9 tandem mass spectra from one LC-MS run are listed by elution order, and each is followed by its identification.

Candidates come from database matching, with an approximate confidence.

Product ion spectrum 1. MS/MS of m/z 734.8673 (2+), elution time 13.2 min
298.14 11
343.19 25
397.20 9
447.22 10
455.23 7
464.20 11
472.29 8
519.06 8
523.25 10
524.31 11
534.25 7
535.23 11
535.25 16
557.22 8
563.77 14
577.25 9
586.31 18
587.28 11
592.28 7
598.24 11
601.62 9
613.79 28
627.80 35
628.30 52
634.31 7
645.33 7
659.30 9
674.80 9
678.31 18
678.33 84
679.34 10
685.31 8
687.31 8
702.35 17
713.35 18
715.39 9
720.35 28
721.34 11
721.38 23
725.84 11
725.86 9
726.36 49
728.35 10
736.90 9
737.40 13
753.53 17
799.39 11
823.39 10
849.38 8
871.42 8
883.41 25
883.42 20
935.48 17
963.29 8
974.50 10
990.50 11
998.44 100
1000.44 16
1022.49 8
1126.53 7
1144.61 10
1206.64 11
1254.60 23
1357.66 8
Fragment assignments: 447.22 y4 | 534.25 y5 +S | 720.35 y7 +SV | 883.42 y8 +Y | 998.44 y9 +D | 1126.53 y10 +K | 563.77 y10++ | 592.28 y11++ +G | 1254.60 y12 +A | 627.80 y12++ | 678.33 y13++ +T | 343.19 b4 | 586.31 b6 +KD | 935.48 b9 +YSV | 1022.49 b10 +S | 702.35 y7-H2O | 725.86 parent-H2O++ | 726.36 parent-NH3++ | 464.20 int(GKDY) | 628.30 y12++ isotope
Peptide: ITAGKDYSVSANSR, probability 99%
Mods: none | Mass error: -8.0 ppm

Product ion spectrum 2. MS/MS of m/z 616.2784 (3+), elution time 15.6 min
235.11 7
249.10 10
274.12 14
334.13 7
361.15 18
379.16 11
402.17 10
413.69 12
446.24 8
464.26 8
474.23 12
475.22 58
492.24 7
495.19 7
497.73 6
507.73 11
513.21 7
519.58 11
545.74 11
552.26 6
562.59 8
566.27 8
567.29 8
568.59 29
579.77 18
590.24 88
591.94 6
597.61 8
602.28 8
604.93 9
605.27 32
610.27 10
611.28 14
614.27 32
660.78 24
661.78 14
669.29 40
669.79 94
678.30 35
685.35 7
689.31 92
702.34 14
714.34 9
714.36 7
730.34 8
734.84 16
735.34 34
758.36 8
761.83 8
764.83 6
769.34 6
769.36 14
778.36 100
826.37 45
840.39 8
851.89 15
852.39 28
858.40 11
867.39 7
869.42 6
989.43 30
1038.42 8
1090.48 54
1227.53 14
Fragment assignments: 475.22 y4 | 590.24 y5 +D | 689.31 y6 +V | 826.37 y7 +H | 413.69 y7++ | 989.43 y8 +Y | 1090.48 y9 +T | 545.74 y9++ | 1227.53 y10 +H | 614.27 y10++ | 678.30 y11++ +Q | 734.84 y12++ +I | 778.36 y13++ +S | 851.89 y14++ +F | 379.16 b4 | 492.24 b5 +I | 858.40 b8 +QHT | 579.77 b10++ +YH | 605.27 y10-H2O++ | 669.29 y11-H2O++ | 769.34 y13-H2O++ | 274.12 b3-H2O | 474.23 b5-H2O | 602.28 b6-H2O | 840.39 b8-H2O | 610.27 parent-H2O+++ | 235.11 int(SF) | 402.17 int(HTY) | 852.39 y14++ isotope
Peptide: GSFSIQHTYHVDANDR, probability 99%
Mods: none | Mass error: -14.1 ppm

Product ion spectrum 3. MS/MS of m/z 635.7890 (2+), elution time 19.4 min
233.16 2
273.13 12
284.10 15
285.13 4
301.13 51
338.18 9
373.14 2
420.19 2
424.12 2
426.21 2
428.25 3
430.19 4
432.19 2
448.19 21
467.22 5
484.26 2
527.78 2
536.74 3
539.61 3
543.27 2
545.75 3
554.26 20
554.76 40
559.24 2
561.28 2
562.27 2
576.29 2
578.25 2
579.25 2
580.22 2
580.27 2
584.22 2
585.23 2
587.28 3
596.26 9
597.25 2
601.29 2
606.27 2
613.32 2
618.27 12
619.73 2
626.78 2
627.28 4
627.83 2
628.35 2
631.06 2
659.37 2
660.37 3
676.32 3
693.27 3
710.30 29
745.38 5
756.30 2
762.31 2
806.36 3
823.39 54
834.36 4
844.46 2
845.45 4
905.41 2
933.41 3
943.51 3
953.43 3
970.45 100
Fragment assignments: 338.18 y2 +YR | 467.22 y3 +E | 596.26 y4 +E | 710.30 y5 +N | 823.39 y6 +L | 970.45 y7 +F | 554.26 y8++ +H | 301.13 b2 +YH | 448.19 b3 +F | 561.28 b4 +L | 933.41 b7 +NEE | 578.25 y4-H2O | 693.27 y5-NH3 | 806.36 y6-NH3 | 953.43 y7-NH3 | 545.75 y8-NH3++ | 430.19 b3-H2O | 543.27 b4-H2O | 273.13 a2 | 905.41 a7 | 626.78 parent-H2O++ | 627.28 parent-NH3++ | 285.13 int(HF)
Peptide: YHFLNEEYR, probability 99%
Mods: none | Mass error: -11.3 ppm

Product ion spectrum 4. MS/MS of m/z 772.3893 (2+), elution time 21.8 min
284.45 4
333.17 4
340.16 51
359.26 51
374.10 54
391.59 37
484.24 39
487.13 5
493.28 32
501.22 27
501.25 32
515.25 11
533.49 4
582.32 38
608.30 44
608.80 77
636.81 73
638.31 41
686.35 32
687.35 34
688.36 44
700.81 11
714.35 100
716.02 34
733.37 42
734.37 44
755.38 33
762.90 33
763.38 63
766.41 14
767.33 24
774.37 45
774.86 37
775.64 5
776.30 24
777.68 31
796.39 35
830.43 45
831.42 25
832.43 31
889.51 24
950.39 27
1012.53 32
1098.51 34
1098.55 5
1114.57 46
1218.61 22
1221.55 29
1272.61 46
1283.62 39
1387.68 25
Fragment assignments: 733.37 y6 | 830.43 y7 +P | 484.24 y8++ +H | 1114.57 y9 +F | 608.30 y10++ +T | 1272.61 y11 +G | 636.81 y11++ | 714.35 b7 | 515.25 y4-H2O | 686.35 a7 | 763.38 parent-H2O++
Peptide: GTLGTFHPSIQTER, probability 90%
Mods: none | Mass error: -9.7 ppm

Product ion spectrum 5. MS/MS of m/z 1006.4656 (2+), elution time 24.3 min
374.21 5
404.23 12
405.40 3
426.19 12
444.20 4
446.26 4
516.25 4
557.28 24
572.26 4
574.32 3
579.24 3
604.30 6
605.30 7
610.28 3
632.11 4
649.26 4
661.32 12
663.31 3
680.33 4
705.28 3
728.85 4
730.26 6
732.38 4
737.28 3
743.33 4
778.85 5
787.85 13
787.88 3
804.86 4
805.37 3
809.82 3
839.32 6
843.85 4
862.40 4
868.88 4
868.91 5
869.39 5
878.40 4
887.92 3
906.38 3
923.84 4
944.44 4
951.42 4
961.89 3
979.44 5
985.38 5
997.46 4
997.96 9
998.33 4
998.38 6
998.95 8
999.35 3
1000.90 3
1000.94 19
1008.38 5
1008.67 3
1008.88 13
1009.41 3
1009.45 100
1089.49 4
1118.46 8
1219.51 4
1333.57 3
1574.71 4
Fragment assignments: 374.21 y3 +QAR | 604.30 y5 +ET | 661.32 y6 +G | 680.33 b5 | 516.25 b4-NH3 | 663.31 b5-NH3 | 906.38 b7-NH3 | 997.46 parent-H2O++ | 997.96 parent-NH3++
Peptide: LYQQFNENNSIGETQAR, probability 90%
Mods: none | Mass error: -11.4 ppm

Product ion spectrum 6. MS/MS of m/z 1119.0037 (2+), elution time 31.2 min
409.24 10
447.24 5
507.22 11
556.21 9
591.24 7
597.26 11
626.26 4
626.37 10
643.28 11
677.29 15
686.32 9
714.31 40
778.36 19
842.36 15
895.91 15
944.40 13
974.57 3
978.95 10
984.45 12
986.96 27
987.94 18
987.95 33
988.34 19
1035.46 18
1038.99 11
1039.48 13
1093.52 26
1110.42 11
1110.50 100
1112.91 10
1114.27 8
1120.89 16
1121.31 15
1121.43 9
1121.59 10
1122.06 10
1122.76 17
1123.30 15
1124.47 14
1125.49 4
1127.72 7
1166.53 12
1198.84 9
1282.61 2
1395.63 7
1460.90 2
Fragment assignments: 591.24 y5 | 1166.53 y10 | 1395.63 y13 +AAS | 986.96 y20++ | 643.28 b6 | 714.31 b7 +A | 842.36 b9 +GA | 984.45 b11 +AA | 686.32 a7 | 1110.50 parent-NH3++
Peptide: YTPSGHAGAAASESLFVSNHAY, probability 90%
Mods: none | Mass error: -11.5 ppm

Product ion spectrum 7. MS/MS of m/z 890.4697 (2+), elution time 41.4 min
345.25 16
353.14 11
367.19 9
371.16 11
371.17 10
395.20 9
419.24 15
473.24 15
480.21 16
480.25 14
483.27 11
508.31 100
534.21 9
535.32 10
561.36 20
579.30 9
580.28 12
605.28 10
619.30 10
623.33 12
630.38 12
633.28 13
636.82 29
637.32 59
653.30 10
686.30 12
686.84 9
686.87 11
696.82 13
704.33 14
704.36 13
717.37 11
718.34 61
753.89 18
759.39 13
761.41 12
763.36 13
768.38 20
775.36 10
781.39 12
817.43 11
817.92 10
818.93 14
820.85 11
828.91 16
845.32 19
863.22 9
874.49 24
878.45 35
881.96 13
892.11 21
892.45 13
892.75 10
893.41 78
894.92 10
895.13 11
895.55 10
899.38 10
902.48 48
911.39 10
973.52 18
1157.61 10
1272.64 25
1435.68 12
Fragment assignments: 345.25 y3 +VVK | 508.31 y4 +Y | 623.33 y5 +D | 781.39 y7 +GT | 878.45 y8 +P | 759.39 y13++ | 419.24 b3 +YVR | 902.48 b7 | 1157.61 b10 +PGT | 579.30 b10++ | 1272.64 b11 +D | 636.82 b11++ | 1435.68 b12 +Y | 718.34 b12++ | 817.43 b14++ +VV | 973.52 y9-H2O | 874.49 a7 | 881.96 parent-NH3++ | 371.17 int(PIC[Carbamidomethyl]) | 534.21 int(PGTDY)
Peptide: YVRPIC[Carbamidomethyl]LPGTDYVVK, probability 90%
Mods: carbamidomethylation on C6 | Mass error: -7.9 ppm

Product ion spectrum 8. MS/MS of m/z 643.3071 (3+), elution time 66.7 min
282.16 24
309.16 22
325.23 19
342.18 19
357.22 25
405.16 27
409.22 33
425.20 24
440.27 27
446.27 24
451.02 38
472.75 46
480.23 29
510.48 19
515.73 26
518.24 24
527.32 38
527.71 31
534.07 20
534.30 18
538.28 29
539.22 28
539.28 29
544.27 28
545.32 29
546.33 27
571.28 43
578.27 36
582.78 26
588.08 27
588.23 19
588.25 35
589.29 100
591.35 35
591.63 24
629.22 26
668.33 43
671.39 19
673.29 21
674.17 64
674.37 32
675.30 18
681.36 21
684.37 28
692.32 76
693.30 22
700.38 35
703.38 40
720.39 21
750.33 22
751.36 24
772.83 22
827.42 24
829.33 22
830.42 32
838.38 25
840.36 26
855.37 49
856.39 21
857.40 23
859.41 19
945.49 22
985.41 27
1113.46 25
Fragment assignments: 578.27 y5 | 692.32 y6 +N | 855.37 y7 +Y | 1113.46 y9 +EE | 589.29 b5 | 675.30 y6-NH3 | 571.28 b5-H2O | 684.37 b6-H2O
Peptide: ALFQEILEEYNESNTK, probability 90%
Mods: none | Mass error: -11.2 ppm

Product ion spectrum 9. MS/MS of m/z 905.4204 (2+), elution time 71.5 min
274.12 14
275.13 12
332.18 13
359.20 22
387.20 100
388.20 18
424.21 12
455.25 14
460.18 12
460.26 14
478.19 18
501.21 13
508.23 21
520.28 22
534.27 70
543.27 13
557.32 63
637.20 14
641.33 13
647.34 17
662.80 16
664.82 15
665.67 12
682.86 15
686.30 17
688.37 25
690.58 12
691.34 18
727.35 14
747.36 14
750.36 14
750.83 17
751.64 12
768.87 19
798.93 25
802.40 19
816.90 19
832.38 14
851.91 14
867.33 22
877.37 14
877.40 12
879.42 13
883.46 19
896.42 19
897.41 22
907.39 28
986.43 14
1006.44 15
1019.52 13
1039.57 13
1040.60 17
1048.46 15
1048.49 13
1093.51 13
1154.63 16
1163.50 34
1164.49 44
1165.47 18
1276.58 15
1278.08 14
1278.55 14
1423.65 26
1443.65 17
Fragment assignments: 557.32 y5 | 688.37 y6 +M | 802.40 y7 +N | 1048.49 y9 +DM | 1163.50 y10 +D | 1276.58 y11 +I | 1423.65 y12 +F | 768.87 y13++ +I | 274.12 b2 +C[Carbamidomethyl]I | 387.20 b3 +I | 534.27 b4 +F | 647.34 b5 +I | 877.40 b7 +DD | 816.90 y14-NH3++ | 896.42 parent-H2O++ | 1164.49 y10 isotope
Peptide: C[Carbamidomethyl]IIFIDDMNMPALEK, probability 99%
Mods: carbamidomethylation on C1 | Mass error: -13.7 ppm

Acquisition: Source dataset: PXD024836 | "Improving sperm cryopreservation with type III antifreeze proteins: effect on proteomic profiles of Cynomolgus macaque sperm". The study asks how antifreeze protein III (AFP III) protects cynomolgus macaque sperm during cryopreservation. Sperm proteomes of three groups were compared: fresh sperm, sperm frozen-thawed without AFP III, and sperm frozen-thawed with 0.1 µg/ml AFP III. Sample conditions: organism: Macaca fascicularis; material: sperm. Digestion of the proteins employed trypsin. The spectra were recorded on timsTOF Pro.